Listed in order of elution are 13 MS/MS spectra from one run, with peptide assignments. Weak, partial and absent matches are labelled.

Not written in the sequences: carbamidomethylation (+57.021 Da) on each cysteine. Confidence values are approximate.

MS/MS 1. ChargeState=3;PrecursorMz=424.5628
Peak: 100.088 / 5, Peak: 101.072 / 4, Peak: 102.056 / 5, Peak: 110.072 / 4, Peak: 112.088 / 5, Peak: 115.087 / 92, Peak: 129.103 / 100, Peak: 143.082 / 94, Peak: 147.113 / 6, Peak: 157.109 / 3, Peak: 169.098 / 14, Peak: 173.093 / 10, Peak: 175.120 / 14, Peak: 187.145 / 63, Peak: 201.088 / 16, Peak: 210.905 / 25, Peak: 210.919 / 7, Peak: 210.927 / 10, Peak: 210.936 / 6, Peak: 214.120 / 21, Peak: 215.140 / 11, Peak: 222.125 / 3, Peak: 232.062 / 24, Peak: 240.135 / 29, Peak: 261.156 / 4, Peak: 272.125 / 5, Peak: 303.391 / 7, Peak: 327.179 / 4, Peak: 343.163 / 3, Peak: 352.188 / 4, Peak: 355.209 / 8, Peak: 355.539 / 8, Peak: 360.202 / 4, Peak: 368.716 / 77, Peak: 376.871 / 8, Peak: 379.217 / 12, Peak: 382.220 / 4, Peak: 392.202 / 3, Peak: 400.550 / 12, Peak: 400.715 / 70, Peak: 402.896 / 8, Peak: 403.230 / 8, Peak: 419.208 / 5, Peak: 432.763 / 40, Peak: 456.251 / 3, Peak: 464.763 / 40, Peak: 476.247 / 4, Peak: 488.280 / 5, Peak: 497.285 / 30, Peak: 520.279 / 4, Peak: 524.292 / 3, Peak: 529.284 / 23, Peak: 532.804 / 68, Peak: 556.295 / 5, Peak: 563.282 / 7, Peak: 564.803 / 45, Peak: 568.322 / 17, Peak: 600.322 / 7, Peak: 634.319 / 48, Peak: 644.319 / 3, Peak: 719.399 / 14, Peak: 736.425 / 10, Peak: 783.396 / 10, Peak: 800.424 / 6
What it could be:
#1 AAAEKPAGRPM[+15.9949]R picked at isotope +1 (0.98)
Intensity explained: 62%
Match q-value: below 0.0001
Measured neutral mass: 1270.667 Da (M+1 peak)
Annotated peaks: 102.056 [Imm-E], 112.088 [Imm-R-NH3], 115.087 [a2], 143.082 [b2], 157.109 [y1-H2O], 175.120 [y1], 214.120 [b3], 272.125 [internal AAE], 343.163 [b4], 352.188 [y6^2], 355.209 [y3-CH4SO], 368.716 [y7-CH4SO^2], 376.871 [y10^3], 382.220 [internal PAGR], 392.202 [y7-NH3^2], 400.550 [y11^3], 400.715 [y7^2], 402.896 [prec-CH4SO^3], 403.230 [prec-CH4SO^3 isotope], 419.208 [y3], 432.763 [y8-CH4SO^2], 456.251 [y8-NH3^2], 464.763 [y8^2], 497.285 [y9-CH4SO^2], 520.279 [y9-H2O^2], 529.284 [y9^2], 532.804 [y10-CH4SO^2], 556.295 [y10-NH3^2], 564.803 [y10^2], 568.322 [y11-CH4SO^2], 600.322 [y11^2], 736.425 [y7-CH4SO], 783.396 [y7-NH3], 800.424 [y7]

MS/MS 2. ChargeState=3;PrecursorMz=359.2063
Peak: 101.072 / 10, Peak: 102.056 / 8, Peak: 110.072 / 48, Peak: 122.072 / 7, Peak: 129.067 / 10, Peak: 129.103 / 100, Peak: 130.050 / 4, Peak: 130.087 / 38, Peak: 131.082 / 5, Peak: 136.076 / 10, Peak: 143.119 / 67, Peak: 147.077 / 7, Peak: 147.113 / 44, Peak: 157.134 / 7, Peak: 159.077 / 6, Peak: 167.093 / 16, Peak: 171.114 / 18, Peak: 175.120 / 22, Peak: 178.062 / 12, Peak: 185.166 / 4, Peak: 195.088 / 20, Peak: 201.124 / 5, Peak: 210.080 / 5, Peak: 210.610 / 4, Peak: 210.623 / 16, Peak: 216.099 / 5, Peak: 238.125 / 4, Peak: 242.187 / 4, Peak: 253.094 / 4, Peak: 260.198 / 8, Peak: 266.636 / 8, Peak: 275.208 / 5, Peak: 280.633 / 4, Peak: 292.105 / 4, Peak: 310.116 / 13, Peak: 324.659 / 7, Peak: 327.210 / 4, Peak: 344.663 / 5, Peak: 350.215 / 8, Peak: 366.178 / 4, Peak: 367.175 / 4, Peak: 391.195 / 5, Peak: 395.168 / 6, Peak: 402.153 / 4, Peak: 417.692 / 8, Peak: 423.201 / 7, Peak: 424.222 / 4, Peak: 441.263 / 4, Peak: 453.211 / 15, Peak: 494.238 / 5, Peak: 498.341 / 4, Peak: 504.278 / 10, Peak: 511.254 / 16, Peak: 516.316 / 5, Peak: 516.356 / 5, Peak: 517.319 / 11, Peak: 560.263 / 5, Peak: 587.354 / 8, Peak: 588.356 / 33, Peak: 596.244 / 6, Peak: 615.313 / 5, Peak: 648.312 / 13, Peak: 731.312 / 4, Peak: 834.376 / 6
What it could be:
#1 GHDLHQLKK (0.75)
#2 something else (0.25)
Measured neutral mass: 1074.597 Da
Annotated peaks: 101.072 [Imm-Q], 110.072 [Imm-H], 129.103 [y1-H2O], 130.087 [y1-NH3], 147.113 [y1], 167.093 [a2], 195.088 [b2], 275.208 [y2], 280.633 [b5^2], 292.105 [b3-H2O], 310.116 [b3], 327.210 [y5^2], 344.663 [b6^2], 366.178 [internal HDL], 423.201 [b4], 441.263 [y7^2], 494.238 [internal DLHQ], 498.341 [y4-H2O], 516.356 [y4], 560.263 [b5]

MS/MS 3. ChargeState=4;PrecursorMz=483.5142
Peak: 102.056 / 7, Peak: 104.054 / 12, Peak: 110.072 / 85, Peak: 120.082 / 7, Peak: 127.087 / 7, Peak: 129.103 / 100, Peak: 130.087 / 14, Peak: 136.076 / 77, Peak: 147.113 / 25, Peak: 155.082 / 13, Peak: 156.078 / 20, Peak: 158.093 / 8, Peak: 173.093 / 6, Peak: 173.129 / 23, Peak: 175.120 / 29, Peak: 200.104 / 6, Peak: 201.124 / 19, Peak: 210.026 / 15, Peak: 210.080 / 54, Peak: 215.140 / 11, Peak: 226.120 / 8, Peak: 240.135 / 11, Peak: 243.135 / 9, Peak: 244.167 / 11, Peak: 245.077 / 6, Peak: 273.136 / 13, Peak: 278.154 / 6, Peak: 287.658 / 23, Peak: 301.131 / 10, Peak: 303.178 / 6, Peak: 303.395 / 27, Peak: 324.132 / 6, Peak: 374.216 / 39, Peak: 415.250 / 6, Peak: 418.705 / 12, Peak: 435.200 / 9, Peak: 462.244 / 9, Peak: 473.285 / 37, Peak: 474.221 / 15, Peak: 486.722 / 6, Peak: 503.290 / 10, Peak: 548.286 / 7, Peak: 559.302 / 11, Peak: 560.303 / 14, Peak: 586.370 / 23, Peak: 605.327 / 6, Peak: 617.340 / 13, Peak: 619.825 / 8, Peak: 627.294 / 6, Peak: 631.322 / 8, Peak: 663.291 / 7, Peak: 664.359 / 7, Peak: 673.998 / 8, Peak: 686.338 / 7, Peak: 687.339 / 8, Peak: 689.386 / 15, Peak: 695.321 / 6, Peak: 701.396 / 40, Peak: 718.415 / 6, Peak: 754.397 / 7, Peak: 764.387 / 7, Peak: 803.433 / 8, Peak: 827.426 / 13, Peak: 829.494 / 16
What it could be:
#1 KQAEAHADHIKDIVAQR picked at isotope +1 (0.90)
Intensity explained: 29%
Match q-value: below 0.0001
Measured neutral mass: 1930.028 Da (M+1 peak)
Annotated peaks: 102.056 [Imm-E], 110.072 [Imm-H], 158.093 [y1-NH3], 175.120 [y1], 240.135 [b2-NH3], 303.178 [y2], 324.132 [internal HAD], 374.216 [y3], 415.250 [y7^2], 473.285 [y4], 586.370 [y5], 701.396 [y6], 829.494 [y7]

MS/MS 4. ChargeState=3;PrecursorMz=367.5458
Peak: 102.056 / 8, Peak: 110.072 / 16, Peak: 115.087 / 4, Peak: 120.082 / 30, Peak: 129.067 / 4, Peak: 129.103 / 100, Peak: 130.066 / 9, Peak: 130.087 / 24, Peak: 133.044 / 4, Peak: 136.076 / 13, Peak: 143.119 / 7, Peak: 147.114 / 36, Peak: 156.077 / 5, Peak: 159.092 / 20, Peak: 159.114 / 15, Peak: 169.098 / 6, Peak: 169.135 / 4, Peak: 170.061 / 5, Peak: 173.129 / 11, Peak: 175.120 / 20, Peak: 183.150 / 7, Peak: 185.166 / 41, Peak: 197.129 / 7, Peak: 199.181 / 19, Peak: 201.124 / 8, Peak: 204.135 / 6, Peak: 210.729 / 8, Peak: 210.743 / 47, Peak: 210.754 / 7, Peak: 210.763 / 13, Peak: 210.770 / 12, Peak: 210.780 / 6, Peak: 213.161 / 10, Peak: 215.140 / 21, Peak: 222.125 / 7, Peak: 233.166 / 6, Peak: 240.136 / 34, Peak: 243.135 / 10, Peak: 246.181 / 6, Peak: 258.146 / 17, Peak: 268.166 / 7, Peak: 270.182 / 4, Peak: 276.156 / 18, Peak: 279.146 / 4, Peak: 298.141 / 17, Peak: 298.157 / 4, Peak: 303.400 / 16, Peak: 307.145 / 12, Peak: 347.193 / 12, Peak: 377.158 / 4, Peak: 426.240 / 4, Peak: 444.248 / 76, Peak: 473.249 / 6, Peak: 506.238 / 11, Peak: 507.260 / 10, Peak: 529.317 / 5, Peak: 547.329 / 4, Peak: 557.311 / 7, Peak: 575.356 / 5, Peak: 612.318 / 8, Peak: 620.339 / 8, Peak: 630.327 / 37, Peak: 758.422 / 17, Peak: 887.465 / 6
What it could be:
#1 VLEKWPAEK picked at isotope +1 (0.99)
Intensity explained: 49%
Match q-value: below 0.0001
Measured neutral mass: 1099.616 Da (M+1 peak)
Annotated peaks: 102.056 [Imm-E], 129.103 [y1-H2O], 130.087 [y1-NH3], 147.114 [y1], 159.092 [Imm-W], 185.166 [a2], 213.161 [b2], 258.146 [y2-H2O], 276.156 [y2], 298.141 [internal PAE], 347.193 [y3], 426.240 [y4-H2O], 444.248 [y4], 557.311 [internal LEKW], 612.318 [y5-H2O], 630.327 [y5], 758.422 [y6], 887.465 [y7]

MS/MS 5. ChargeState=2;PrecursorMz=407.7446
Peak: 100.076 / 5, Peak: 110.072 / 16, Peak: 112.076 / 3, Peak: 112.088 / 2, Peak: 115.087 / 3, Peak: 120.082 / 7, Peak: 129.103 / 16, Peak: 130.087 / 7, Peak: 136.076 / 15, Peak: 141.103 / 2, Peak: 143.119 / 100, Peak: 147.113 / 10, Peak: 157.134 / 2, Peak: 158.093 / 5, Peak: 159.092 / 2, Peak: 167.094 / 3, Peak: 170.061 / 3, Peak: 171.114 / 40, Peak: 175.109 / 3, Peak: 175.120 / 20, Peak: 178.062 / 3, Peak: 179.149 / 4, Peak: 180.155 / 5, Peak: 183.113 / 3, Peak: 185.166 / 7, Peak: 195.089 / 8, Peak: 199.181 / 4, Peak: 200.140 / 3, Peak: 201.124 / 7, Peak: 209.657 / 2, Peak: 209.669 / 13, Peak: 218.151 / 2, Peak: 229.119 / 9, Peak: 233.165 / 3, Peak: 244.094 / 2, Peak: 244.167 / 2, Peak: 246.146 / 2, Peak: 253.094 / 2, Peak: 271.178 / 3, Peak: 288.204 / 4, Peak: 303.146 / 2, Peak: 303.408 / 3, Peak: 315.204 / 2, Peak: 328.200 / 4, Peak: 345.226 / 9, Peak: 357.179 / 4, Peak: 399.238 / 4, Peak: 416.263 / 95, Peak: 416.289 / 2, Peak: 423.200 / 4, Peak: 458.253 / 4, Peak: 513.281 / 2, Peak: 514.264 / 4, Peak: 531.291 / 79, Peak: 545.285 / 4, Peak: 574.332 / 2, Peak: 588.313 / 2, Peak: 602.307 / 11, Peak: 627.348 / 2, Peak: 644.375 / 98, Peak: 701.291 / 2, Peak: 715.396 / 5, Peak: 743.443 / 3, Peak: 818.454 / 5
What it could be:
#1 AVIDAGLR (0.99)
Intensity explained: 70%
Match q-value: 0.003
Measured neutral mass: 813.475 Da
Annotated peaks: 112.088 [Imm-R-NH3], 143.119 [a2], 158.093 [y1-NH3], 171.114 [b2], 175.120 [y1], 201.124 [internal ID-CO], 229.119 [internal ID], 244.094 [internal DAG], 271.178 [y2-NH3], 288.204 [y2], 328.200 [y3-NH3], 345.226 [y3], 357.179 [internal IDAG], 399.238 [y4-NH3], 416.263 [y4], 513.281 [y5-H2O], 514.264 [y5-NH3], 531.291 [y5], 627.348 [y6-NH3], 644.375 [y6], 743.443 [y7]

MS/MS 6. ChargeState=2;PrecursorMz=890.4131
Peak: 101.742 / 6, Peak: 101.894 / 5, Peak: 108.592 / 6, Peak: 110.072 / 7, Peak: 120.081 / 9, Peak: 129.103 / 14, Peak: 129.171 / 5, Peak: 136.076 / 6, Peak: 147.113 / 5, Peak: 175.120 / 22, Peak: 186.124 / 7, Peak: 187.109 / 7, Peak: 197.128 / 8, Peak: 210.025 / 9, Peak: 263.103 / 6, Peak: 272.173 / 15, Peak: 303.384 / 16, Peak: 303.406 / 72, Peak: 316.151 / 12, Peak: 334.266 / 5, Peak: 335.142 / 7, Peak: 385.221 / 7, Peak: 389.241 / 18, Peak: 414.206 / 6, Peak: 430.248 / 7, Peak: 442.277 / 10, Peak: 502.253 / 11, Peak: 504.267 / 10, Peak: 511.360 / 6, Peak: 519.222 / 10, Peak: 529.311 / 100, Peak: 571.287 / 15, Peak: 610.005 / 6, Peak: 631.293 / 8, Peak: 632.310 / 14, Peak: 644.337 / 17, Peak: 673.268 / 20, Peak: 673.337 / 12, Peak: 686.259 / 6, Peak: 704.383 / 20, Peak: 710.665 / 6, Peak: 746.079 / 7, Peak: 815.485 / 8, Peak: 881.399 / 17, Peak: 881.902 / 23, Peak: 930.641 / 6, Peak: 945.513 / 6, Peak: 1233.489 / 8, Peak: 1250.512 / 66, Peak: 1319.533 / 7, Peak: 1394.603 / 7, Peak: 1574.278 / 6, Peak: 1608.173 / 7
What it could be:
#1 RVEGEQCFEDSPIGR picked at isotope +1 (0.90)
Intensity explained: 42%
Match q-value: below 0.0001
Measured neutral mass: 1778.812 Da (M+1 peak)
Annotated peaks: 120.081 [Imm-F], 175.120 [y1], 385.221 [b3], 442.277 [y4], 529.311 [y5], 571.287 [b5], 644.337 [y6], 881.399 [prec-NH3^2], 881.902 [prec-NH3^2 isotope], 1233.489 [b10-NH3], 1250.512 [b10], 1319.533 [b11-H2O], 1394.603 [y12]

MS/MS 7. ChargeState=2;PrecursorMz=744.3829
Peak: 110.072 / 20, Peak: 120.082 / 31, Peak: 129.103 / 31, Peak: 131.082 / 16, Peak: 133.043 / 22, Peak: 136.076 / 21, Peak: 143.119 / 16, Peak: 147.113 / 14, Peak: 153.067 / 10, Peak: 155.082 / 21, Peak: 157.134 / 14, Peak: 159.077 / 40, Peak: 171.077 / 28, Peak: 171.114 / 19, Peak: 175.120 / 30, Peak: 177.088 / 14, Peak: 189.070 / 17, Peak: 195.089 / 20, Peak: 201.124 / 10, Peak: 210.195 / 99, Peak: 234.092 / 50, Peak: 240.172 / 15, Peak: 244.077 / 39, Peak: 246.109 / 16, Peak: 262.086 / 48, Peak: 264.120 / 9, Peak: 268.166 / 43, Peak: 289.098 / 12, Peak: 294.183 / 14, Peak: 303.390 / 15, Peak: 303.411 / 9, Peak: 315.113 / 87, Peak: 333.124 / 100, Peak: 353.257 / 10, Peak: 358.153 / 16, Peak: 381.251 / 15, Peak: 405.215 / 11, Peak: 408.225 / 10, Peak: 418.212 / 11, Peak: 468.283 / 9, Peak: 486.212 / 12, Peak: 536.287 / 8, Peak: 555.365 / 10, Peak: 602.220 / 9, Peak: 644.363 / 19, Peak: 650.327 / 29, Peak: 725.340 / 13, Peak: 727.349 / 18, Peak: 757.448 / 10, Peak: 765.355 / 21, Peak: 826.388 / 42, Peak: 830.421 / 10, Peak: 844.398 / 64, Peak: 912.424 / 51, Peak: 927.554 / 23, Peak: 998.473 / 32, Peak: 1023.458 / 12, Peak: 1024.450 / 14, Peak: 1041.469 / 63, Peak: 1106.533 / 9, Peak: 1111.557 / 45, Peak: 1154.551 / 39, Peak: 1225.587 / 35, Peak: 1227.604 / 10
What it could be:
#1 GHYQGSLTPGLISAS (0.99)
Intensity explained: 28%
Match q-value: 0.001
Measured neutral mass: 1486.751 Da
Annotated peaks: 110.072 [Imm-H], 136.076 [Imm-Y], 159.077 [y2-H2O], 177.088 [y2], 195.089 [b2], 246.109 [y3-H2O], 264.120 [y3], 268.166 [internal PGL], 358.153 [b3], 381.251 [internal PGLI], 468.283 [internal PGLIS], 486.212 [b4], 644.363 [y7], 725.340 [b7-H2O], 826.388 [b8-H2O], 844.398 [b8], 998.473 [b10], 1111.557 [b11]

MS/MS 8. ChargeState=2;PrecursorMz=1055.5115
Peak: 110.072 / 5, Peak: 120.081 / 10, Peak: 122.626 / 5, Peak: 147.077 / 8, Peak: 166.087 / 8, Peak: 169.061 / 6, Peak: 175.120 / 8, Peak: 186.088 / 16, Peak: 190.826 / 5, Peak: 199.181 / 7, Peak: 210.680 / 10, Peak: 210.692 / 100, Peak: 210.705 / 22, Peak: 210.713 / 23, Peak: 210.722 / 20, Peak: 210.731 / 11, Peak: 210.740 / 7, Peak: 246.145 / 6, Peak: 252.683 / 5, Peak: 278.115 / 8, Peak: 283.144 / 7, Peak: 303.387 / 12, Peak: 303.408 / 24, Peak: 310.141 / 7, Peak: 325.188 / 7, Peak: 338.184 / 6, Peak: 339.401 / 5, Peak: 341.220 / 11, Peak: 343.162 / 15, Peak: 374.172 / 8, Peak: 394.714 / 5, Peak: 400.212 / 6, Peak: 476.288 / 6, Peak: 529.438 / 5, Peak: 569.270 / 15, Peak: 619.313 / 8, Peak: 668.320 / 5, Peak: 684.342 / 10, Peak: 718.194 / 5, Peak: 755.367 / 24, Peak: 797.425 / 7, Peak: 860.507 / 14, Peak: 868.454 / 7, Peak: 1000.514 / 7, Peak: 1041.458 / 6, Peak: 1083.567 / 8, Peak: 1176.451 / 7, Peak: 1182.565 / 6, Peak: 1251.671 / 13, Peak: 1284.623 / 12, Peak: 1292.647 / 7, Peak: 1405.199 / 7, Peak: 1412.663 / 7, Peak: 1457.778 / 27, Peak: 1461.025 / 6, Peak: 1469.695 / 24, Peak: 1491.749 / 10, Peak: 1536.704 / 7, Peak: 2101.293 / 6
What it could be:
#1 GQLNDIGTENEAISVSGSYR (0.90)
Intensity explained: 18%
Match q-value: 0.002
Measured neutral mass: 2109.008 Da
Annotated peaks: 169.061 [b2-NH3], 175.120 [y1], 186.088 [b2], 338.184 [y2], 569.270 [y5], 755.367 [y7], 868.454 [y8], 1182.565 [y11], 1412.663 [y13], 1469.695 [y14]

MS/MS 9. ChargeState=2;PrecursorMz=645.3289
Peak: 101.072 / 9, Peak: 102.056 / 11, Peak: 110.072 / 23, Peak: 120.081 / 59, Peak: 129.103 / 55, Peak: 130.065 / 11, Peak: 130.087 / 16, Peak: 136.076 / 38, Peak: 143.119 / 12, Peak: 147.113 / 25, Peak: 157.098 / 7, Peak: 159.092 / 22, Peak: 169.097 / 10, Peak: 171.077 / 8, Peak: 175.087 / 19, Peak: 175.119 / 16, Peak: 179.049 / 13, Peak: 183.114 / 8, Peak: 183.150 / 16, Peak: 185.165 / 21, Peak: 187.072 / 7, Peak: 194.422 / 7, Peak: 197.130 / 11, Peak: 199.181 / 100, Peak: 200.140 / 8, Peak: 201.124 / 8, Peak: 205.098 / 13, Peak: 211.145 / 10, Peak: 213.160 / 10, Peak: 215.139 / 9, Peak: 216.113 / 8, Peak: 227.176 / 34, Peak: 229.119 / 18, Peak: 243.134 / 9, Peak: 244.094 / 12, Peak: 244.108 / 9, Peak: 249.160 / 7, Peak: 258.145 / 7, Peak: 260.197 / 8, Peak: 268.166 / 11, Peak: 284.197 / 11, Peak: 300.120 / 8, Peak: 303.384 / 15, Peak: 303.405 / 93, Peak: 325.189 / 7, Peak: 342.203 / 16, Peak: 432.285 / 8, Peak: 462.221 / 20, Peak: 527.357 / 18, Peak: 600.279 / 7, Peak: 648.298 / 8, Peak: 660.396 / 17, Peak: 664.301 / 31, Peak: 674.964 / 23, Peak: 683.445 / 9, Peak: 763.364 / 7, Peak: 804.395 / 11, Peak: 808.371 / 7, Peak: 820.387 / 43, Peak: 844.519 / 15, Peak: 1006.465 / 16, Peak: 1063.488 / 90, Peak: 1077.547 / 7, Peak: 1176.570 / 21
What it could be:
#1 ILGWGVW[+15.9949]GEEK (0.40)
#2 something else (0.60)
Measured neutral mass: 1288.643 Da
Annotated peaks: 102.056 [Imm-E], 129.103 [y1-H2O], 130.087 [y1-NH3], 147.113 [y1], 159.092 [Imm-W], 199.181 [a2], 227.176 [b2], 258.145 [y2-H2O], 284.197 [b3], 462.221 [y4], 664.301 [y5], 763.364 [y6], 820.387 [y7], 1006.465 [y8], 1063.488 [y9], 1176.570 [y10]

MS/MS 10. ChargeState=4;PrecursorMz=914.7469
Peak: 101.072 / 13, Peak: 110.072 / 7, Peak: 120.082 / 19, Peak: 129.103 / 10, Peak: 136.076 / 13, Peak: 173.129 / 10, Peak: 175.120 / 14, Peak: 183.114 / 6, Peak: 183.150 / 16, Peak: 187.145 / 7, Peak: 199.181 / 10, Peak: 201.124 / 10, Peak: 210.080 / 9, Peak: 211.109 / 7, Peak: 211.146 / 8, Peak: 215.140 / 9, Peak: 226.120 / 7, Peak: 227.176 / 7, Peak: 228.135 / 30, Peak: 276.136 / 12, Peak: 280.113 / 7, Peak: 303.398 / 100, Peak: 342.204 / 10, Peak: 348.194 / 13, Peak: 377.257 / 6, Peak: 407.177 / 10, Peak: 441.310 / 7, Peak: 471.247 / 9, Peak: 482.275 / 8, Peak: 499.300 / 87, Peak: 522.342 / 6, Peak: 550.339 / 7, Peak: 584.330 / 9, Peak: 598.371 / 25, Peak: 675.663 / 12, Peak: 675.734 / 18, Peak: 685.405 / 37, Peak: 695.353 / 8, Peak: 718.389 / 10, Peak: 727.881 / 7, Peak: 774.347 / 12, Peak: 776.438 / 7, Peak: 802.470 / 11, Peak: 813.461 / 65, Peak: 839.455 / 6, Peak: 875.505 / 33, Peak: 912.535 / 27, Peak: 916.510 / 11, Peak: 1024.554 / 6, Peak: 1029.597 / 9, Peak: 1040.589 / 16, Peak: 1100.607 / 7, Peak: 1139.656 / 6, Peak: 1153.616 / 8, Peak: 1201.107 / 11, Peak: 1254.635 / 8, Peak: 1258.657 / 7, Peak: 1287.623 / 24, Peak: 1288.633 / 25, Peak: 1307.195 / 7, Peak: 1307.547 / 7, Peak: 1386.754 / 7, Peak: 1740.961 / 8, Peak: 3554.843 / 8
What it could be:
#1 VLVTHPEVPQEGIDLLKENCEIVQVQSVPINR picked at isotope +3 (0.90)
Intensity explained: 42%
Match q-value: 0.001
Measured neutral mass: 3654.958 Da (M+3 peak)
Annotated peaks: 101.072 [Imm-Q], 110.072 [Imm-H], 175.120 [y1], 342.204 [internal IDL], 482.275 [y4-NH3], 499.300 [y4], 522.342 [a5], 550.339 [b5], 598.371 [y5], 685.405 [y6], 776.438 [b7], 813.461 [y7], 875.505 [b8], 912.535 [y8], 1040.589 [y9], 1100.607 [b10], 1139.656 [y10], 1201.107 [b21^2], 1307.195 [b23^2], 1740.961 [b16]

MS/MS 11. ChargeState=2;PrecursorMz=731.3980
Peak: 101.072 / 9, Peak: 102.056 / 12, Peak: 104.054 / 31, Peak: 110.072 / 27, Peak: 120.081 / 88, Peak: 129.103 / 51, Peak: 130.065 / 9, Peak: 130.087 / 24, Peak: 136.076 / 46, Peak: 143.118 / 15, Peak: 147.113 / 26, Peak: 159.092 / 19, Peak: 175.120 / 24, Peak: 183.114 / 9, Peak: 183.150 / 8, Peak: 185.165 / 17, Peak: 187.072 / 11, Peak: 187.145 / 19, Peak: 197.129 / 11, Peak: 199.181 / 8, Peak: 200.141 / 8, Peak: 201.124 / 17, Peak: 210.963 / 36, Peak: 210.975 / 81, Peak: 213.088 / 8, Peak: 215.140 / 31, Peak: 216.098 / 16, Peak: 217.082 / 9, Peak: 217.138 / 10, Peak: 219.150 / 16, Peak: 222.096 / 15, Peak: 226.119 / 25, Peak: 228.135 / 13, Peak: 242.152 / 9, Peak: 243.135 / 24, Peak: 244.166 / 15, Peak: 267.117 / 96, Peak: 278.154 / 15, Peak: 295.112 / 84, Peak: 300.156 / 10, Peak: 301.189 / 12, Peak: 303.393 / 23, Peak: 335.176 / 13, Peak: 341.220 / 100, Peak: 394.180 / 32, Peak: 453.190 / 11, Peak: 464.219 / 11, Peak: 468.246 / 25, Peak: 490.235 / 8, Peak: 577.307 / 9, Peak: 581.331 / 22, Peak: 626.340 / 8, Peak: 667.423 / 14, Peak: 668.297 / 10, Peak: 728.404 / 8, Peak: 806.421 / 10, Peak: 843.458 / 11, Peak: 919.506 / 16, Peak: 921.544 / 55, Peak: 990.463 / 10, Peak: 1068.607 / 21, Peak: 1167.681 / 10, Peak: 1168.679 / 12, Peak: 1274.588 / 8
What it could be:
#1 MYVFPQIEIPPK (0.99)
Intensity explained: 58%
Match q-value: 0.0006
Measured neutral mass: 1460.781 Da
Annotated peaks: 101.072 [Imm-Q], 102.056 [Imm-E], 104.054 [Imm-M], 120.081 [Imm-F], 129.103 [y1-H2O], 130.087 [y1-NH3], 136.076 [Imm-Y], 147.113 [y1], 215.140 [internal IE-CO], 226.119 [internal PQ], 242.152 [internal QI], 243.135 [internal IE], 244.166 [y2], 267.117 [a2], 295.112 [b2], 341.220 [y3], 394.180 [b3], 468.246 [internal PQIE], 581.331 [internal PQIEI], 921.544 [y8], 1068.607 [y9], 1167.681 [y10], 1168.679 [y10 isotope]

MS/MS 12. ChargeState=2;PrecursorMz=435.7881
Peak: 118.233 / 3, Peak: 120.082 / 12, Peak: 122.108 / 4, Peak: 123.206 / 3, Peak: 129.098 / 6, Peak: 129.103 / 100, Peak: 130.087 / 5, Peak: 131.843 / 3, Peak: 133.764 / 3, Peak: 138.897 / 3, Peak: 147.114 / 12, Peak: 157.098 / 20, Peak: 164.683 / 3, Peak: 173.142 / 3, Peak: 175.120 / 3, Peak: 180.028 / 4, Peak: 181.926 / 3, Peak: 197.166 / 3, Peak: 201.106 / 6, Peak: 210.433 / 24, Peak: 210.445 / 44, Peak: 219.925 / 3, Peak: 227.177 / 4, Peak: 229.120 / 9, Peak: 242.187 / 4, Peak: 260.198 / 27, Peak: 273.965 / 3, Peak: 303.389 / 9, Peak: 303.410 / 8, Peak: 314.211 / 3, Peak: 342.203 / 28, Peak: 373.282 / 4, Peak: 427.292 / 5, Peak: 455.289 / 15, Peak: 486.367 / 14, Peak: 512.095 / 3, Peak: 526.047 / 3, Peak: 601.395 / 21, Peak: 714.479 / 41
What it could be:
#1 GVLDLILK (0.99)
Intensity explained: 64%
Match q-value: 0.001
Measured neutral mass: 869.562 Da
Annotated peaks: 129.103 [a2], 130.087 [y1-NH3], 147.114 [y1], 157.098 [b2], 227.177 [internal LI], 229.120 [internal LD], 242.187 [a3], 260.198 [y2], 342.203 [internal LDL], 373.282 [y3], 455.289 [internal LDLI], 486.367 [y4], 601.395 [y5], 714.479 [y6]

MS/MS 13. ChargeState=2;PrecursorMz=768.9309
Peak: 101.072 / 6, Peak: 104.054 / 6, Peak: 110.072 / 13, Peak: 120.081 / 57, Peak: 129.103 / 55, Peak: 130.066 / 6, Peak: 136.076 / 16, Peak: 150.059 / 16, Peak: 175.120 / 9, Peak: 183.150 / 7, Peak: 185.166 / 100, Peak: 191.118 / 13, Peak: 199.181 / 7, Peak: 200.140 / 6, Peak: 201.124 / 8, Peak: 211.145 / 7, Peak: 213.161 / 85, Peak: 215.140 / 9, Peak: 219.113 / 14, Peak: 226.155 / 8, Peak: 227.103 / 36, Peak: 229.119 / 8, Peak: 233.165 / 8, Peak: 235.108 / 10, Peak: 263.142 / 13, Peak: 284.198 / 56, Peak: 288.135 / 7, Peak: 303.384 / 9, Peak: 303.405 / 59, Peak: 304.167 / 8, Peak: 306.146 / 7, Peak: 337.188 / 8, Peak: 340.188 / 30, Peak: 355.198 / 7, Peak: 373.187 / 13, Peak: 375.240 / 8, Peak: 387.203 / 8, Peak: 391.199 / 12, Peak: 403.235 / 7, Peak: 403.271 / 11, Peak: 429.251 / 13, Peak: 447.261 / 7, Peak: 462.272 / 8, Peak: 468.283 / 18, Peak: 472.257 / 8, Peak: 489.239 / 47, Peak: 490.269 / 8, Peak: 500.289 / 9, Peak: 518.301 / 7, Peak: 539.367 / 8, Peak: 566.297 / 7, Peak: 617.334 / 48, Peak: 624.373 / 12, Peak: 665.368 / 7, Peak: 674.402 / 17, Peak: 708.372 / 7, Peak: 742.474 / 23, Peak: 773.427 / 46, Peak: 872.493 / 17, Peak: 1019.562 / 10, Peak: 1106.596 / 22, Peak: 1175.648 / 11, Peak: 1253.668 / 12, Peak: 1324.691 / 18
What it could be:
#1 LVAFSFVGVKPEIM (0.99)
Intensity explained: 65%
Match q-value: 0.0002
Measured neutral mass: 1535.847 Da
Annotated peaks: 104.054 [Imm-M], 120.081 [Imm-F], 150.059 [y1], 185.166 [a2], 191.118 [internal AF-CO], 213.161 [b2], 219.113 [internal AF], 226.155 [internal KP], 227.103 [internal PE], 235.108 [internal FS], 263.142 [y2], 284.198 [b3], 288.135 [internal AFS-H2O], 304.167 [internal FVG], 306.146 [internal AFS], 337.188 [internal KPE-H2O], 340.188 [internal PEI], 355.198 [internal KPE], 391.199 [internal SFVG], 403.235 [internal FVGV], 468.283 [internal KPEI], 489.239 [y4], 500.289 [b5-H2O], 518.301 [b5], 617.334 [y5], 665.368 [b6], 773.427 [y7], 872.493 [y8], 1019.562 [y9], 1106.596 [y10], 1253.668 [y11], 1324.691 [y12]

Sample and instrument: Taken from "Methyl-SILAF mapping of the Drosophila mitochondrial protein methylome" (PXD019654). Sampled organism(s): Drosophila melanogaster. Proteolytic enzyme: trypsin. Fragmentation was done with HCD.